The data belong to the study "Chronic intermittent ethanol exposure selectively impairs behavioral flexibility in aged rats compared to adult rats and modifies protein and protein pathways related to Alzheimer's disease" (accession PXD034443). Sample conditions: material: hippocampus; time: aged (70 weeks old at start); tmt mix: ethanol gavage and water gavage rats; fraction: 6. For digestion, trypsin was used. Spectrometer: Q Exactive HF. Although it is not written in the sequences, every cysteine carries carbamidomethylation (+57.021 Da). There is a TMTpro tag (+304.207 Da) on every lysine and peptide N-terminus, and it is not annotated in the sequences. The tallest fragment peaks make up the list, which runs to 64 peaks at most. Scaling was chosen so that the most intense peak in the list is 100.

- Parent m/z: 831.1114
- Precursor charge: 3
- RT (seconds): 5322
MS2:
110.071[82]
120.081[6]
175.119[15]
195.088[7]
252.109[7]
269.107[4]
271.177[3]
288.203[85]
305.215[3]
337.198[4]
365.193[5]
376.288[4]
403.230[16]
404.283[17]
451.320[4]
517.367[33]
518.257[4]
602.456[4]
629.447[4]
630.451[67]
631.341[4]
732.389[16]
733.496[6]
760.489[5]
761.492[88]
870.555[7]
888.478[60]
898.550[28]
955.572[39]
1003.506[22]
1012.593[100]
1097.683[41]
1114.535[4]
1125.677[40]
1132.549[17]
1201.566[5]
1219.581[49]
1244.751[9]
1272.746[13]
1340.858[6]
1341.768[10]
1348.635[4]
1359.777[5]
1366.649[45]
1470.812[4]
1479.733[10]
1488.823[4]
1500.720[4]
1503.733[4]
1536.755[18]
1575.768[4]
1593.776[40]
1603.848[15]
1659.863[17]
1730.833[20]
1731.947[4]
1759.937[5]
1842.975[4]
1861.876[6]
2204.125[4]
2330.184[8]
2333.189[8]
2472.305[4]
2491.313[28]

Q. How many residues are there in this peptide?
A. Its length is 20 residues.

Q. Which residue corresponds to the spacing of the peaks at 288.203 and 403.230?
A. Delta = 115.027; match: aspartate (D) (residue mass 115.027).

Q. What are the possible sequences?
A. VLIMHGGLFSEDGVTLDDIR (0.99)

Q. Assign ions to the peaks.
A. 175.119 = y1; 288.203 = y2; 403.230 = y3; 518.257 = y4; 631.341 = y5; 732.389 = y6; 888.478 = y8; 1003.506 = y9; 1132.549 = y10; 1219.581 = y11; 1366.649 = y12; 1479.733 = y13; 1536.755 = y14; 1593.776 = y15; 1730.833 = y16; 1861.876 = y17; 404.283 = b1; 517.367 = b2; 630.451 = b3; 761.492 = b4; 898.550 = b5; 955.572 = b6; 1012.593 = b7; 1125.677 = b8; 1272.746 = b9; 1359.777 = b10; 1488.823 = b11; 1603.848 = b12; 1759.937 = b14; 2204.125 = b18; 271.177 = y2-NH3; 1114.535 = y10-H2O; 1201.566 = y11-H2O; 1348.635 = y12-H2O; 1575.768 = y15-H2O; 1341.768 = b10-H2O; 1470.812 = b11-H2O; 1842.975 = b15-H2O; 376.288 = a1; 602.456 = a3; 733.496 = a4; 870.555 = a5; 1097.683 = a8; 1244.751 = a9; 1731.947 = a14; 2491.313 = precursor; 195.088 = int. HG; 252.109 = int. HGG; 269.107 = int. MH; 365.193 = int. HGGL; 110.071 = imm. H; 120.081 = imm. F; 305.215 = tag ion

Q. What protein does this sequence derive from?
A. Serine/threonine-protein phosphatase 5 (Ppp5c, P53042), residues 348 to 367; number of other genes with the same peptide: 1.

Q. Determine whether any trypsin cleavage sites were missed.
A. There are none.

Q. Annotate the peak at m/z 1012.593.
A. The identity of the m/z 1012.593 peak is b7: the first 7 residues (VLIMHGG), charge 1+.